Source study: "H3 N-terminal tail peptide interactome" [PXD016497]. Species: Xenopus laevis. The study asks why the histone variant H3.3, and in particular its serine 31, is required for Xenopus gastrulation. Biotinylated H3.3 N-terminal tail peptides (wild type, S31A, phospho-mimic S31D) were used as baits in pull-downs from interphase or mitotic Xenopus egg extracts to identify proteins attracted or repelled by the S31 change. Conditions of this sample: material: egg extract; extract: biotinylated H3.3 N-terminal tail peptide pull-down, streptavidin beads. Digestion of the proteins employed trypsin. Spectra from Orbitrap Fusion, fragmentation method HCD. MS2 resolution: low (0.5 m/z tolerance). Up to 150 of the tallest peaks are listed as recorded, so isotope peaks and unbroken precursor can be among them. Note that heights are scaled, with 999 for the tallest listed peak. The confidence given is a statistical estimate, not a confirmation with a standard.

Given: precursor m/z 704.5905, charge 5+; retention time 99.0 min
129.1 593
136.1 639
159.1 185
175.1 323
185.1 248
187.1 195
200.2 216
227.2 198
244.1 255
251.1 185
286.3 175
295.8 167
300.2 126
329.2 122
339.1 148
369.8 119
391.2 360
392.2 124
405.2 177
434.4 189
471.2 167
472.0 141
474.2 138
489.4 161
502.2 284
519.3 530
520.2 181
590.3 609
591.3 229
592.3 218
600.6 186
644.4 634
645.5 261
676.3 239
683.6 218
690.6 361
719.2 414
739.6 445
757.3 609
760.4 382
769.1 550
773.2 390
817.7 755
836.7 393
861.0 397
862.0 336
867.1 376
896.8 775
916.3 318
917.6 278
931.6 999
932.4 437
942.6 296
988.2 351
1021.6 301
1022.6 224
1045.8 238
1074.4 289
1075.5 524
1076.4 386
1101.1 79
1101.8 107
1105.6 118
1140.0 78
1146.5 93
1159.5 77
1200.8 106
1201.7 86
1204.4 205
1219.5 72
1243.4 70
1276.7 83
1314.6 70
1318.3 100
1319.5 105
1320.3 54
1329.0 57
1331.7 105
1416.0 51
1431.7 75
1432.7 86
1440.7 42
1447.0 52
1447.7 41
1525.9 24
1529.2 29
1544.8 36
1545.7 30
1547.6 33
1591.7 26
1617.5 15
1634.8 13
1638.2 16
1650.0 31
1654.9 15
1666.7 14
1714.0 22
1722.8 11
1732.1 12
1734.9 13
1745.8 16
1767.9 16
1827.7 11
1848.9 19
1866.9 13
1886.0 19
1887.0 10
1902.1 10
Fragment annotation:
mz,ion
175.1,y1
295.8,y5^2
391.2,y3
392.2,y3 13C
471.2,b9^2
474.2,y8^2
502.2,y4-NH3
519.3,y4
520.2,y4 13C
590.3,y5
591.3,y5 13C
644.4,b6
645.5,b6 13C
719.2,y6
739.6,b15^2
757.3,b7
760.4,y21^3
817.7,b17^2
836.7,y24^3
867.1,b18^2
896.8,b27^3
931.6,b19^2
988.2,b20^2
1021.6,y19^2
1075.5,y10
1076.4,y10 13C
1101.1,b22^2
1140.0,y21^2
1431.7,y13
1544.8,y14
1545.7,y14 13C
1886.0,y17
1887.0,y17 13C
Peptide candidates:
1) KGFTPLILAATAGHVGVVEILLDKGADIEAQSER, 99%
Chemical formula: C157H260N42O49 | Explained intensity: 50% | Cleavages seen: 20 of 33 | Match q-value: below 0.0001 | Observed mass: 3517.916 Da